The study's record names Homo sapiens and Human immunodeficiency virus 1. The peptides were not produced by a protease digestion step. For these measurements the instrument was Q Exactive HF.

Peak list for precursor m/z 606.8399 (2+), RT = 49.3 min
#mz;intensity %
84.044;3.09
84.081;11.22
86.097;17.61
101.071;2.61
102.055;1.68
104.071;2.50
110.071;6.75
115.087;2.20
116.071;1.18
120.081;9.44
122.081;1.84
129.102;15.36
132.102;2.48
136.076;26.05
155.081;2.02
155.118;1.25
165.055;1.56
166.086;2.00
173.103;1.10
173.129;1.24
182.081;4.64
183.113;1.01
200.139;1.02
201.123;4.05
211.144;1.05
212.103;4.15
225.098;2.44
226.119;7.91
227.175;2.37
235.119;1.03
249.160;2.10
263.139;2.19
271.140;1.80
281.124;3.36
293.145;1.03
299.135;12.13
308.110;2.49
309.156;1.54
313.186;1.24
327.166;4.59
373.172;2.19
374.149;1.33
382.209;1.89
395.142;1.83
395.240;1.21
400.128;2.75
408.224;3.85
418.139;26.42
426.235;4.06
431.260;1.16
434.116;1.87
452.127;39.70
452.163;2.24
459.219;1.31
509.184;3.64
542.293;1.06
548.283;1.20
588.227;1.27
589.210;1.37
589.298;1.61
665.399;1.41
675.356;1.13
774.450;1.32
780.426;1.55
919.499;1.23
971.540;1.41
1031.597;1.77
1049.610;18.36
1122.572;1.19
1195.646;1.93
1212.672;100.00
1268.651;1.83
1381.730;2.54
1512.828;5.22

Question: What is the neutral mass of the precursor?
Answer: Taking the proton mass 1.00728 off the m/z and then multiplying by 2 gives 1211.665 Da.

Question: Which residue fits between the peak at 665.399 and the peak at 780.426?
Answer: A residue mass of 115.027, that of aspartate (D), matches the observed gap of 115.027.

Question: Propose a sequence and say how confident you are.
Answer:
1. YLRDIITRY (prob. 0.99)

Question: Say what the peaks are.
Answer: 1212.672 -> precursor | 136.076 -> imm Y | 1049.610 -> y8 | 86.097 -> imm L/I | 182.081 -> y1 | 249.160 -> a2 | 1031.597 -> b8 | 780.426 -> y6 | 665.399 -> y5 | 774.450 -> b6 | 919.499 -> y7-NH3 | 548.283 -> b4